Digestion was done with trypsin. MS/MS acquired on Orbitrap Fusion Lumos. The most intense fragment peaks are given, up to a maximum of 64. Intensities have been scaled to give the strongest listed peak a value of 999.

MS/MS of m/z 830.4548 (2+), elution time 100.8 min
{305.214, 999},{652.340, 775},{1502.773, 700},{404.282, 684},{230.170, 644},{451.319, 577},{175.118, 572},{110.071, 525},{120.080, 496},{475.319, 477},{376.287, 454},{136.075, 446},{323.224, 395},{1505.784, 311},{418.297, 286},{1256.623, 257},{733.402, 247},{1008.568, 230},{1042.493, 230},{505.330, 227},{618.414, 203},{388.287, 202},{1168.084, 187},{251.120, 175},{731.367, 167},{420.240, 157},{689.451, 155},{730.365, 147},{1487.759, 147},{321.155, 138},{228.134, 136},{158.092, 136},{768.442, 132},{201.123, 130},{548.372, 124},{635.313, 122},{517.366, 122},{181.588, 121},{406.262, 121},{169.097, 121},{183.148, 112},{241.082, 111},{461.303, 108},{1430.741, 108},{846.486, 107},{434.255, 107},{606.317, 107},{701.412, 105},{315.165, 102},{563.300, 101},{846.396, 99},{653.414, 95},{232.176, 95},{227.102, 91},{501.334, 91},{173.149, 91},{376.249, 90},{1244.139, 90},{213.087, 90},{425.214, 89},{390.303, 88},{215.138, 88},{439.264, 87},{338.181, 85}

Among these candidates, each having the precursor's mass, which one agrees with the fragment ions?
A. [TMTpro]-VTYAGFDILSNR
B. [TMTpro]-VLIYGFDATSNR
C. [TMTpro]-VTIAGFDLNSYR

Pick C, [TMTpro]-VTIAGFDLNSYR. The counts of b and y ions that match are 4 for A, 4 for B and 11 for C.

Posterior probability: 0.99
Fragment matches: 120.08 (imm(F)), 136.08 (imm(Y)), 158.09 (y1-NH3), 175.12 (y1), 305.21 (whole tag), 315.17 (internal LNS), 321.16 (y2-NH3), 338.18 (y2), 376.29 (a1), 404.28 (b1), 425.21 (y3), 505.33 (b2), 618.41 (b3), 635.31 (y5-NH3), 652.34 (y5), 689.45 (b4), 1008.57 (b7), 1042.49 (y9), 1256.62 (y11)